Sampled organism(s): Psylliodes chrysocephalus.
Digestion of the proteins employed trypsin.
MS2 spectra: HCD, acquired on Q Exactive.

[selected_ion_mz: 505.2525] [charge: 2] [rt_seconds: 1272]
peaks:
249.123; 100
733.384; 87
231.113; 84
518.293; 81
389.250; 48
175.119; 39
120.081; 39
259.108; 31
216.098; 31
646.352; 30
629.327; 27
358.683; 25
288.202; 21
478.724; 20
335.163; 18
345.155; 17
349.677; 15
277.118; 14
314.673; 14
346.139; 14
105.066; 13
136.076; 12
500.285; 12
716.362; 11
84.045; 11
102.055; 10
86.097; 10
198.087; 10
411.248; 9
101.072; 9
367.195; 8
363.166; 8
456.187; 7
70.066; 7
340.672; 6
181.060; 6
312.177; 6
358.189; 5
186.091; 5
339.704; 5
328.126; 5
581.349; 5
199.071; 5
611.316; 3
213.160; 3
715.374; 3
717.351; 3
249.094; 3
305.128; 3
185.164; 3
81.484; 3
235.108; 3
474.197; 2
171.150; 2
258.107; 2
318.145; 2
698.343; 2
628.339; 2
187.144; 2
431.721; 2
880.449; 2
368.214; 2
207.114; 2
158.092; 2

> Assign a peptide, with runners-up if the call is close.
EFSQETLR
Chance of being right: 99%

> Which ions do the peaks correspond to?
84.045 is imm E-H2O; 86.097 is imm L/I; 101.072 is imm Q; 102.055 is a1+; 120.081 is imm F; 158.092 is y1-NH3+; 175.119 is y1+; 198.087 is internal SQ-H2O; 207.114 is internal FS-CO; 216.098 is internal SQ; 235.108 is internal FS; 249.123 is a2+; 258.107 is internal QE; 259.108 is b2-H2O+; 277.118 is b2+; 288.202 is y2+; 314.673 is y5-H2O++; 345.155 is internal FSQ-H2O; 346.139 is b3-H2O+; 358.189 is y6-H2O++; 358.683 is y6-NH3++; 363.166 is internal FSQ; 367.195 is y6++; 389.250 is y3+; 431.721 is y7-H2O++; 474.197 is b4-H2O+; 500.285 is y4-H2O+; 518.293 is y4+; 628.339 is y5-H2O+; 629.327 is y5-NH3+; 646.352 is y5+; 715.374 is y6-H2O+; 716.362 is y6-NH3+; 733.384 is y6+; 880.449 is y7+